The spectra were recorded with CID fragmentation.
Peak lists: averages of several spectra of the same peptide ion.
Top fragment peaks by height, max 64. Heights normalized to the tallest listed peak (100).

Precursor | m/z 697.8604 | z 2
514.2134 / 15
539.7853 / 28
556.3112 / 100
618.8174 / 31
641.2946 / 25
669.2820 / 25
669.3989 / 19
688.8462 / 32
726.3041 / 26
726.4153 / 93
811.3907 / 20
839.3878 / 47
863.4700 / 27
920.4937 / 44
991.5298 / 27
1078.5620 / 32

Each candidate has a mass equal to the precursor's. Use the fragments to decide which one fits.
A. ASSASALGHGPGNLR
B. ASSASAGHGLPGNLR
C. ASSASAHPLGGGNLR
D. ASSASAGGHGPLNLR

Answer: B
Matching b and y ions: 7 for A, 12 for B, 5 for C and 8 for D.

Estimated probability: 99%
Fragment matches: y5 556.3112, y7 726.4153, b10 839.3878, y9 920.4937, y11 1078.5620, parent-H2O^2 688.8462, y13^2 618.8174, y11^2 539.7853, y10 991.5298, y8 863.4700, b9 726.3041, a8 641.2946, b8 669.2820, a10 811.3907, y6 669.3989, b7-H2O 514.2134